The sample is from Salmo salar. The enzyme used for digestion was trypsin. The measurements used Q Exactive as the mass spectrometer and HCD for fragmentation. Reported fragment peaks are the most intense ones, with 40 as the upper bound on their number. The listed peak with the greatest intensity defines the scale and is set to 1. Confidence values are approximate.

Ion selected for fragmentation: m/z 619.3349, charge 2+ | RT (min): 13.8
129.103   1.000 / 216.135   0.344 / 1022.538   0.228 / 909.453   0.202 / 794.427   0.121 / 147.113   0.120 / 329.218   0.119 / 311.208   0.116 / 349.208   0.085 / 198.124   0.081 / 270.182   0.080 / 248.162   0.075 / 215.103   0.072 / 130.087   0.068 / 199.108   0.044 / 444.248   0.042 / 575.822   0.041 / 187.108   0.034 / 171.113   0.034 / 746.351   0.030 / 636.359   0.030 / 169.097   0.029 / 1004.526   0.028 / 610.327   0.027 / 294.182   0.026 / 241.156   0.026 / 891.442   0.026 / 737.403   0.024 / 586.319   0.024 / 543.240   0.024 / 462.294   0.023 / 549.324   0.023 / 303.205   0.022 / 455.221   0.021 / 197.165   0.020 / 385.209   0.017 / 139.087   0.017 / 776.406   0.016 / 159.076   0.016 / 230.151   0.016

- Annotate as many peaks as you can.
    129.103 y(1)-H2O
  216.135 b(2)
  1022.538 y(10)
  909.453 y(9)
  794.427 y(8)
  147.113 y(1)
  329.218 b(3)
  311.208 b(3)-H2O
  349.208 y(3)
  198.124 b(2)-H2O
  248.162 y(2)
  130.087 y(1)-NH3
  199.108 b(2)-NH3
  444.248 b(4)
  575.822 y(11)(2+)
  636.359 y(6)
  1004.526 y(10)-H2O
  610.327 prec-H2O(2+)
  891.442 y(9)-H2O
  737.403 y(7)
  462.294 y(4)
  549.324 y(5)
  159.076 internal-GT
  230.151 y(2)-H2O

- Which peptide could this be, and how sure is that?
  1) SKLDGTSSLTTK (very high)

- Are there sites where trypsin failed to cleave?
  1: after K2.

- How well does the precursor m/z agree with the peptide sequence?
  That is an error of -0.7 ppm, since the calculated m/z is 619.3353.

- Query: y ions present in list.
  y1, y2, y3, y4, y5, y6, y7, y8, y9, y10 and y11.